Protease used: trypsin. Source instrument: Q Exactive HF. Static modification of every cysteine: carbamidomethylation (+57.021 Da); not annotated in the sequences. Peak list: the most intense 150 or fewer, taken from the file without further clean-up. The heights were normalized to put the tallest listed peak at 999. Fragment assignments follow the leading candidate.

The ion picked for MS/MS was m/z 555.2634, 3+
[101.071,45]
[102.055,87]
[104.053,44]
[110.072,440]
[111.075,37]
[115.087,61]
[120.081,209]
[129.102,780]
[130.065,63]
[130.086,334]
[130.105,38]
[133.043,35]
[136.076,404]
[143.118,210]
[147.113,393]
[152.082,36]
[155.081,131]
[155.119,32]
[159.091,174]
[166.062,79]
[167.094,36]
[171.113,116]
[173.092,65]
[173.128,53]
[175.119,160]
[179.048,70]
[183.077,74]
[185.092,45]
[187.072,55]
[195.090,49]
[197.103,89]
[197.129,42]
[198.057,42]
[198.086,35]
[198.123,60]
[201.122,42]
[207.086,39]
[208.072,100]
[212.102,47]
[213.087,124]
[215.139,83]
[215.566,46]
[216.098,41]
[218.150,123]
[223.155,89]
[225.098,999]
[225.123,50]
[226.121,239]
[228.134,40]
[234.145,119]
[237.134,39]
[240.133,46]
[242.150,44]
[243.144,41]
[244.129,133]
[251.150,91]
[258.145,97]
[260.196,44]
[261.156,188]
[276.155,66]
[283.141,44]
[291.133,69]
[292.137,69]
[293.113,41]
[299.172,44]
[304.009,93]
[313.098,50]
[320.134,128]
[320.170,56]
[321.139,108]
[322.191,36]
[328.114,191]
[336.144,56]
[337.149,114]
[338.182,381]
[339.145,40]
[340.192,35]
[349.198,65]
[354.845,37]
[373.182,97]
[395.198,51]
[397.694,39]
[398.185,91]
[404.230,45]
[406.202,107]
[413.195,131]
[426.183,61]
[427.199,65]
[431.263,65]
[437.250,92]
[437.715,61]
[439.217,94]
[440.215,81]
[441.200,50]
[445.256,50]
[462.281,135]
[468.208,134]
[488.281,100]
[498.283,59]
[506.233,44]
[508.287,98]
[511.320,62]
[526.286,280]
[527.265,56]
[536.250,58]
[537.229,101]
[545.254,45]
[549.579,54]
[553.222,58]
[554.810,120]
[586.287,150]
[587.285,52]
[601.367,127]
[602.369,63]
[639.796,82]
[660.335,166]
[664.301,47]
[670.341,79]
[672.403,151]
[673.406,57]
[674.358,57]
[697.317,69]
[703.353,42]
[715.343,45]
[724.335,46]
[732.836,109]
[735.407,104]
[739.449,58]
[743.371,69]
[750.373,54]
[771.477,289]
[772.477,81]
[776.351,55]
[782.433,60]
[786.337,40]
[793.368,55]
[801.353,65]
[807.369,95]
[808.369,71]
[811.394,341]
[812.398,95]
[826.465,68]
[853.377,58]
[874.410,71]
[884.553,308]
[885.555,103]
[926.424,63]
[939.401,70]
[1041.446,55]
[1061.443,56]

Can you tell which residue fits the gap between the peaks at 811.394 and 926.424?
The gap amounts to 115.030; the matching residue is aspartate (D) at residue mass 115.027.

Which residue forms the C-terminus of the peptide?
It is lysine (K).

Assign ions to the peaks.
147.11 y1 | 276.16 y2 | 439.22 y3 | 586.29 y4 | 811.39 y6 | 406.20 y6++ | 926.42 y7 | 1041.45 y8 | 413.20 b3 | 427.20 b7++ | 129.10 y1-H2O | 130.09 y1-NH3 | 258.15 y2-H2O | 697.32 y5-NH3 | 349.20 b3-CH4SO | 462.28 b4-CH4SO | 674.36 b6-CH4SO | 328.11 int. PDD | 398.19 int. M[Oxidation]HI | 441.20 int. IPDD | 536.25 int. PQFY | 553.22 int. PDDPQ | 101.07 imm. Q | 102.06 imm. E | 104.05 imm. M | 110.07 imm. H | 120.08 imm. F | 136.08 imm. Y | 111.08 imm. H isotope | 130.11 y1-H2O isotope | 587.29 y4 isotope | 812.40 y6 isotope

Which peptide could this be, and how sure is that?
KM[Oxidation]HIPDDPQFYEK
Reliability: firm
Other possibilities: none in contention
Probably mixed in: SHIVALGGINK [z=2] - 225.10 b2 | 261.16 y2 | 338.18 b3 | 431.26 y4 | 437.25 b4 | 488.28 y5 | 508.29 b5 | 601.37 y6 | 672.40 y7 | 884.55 y9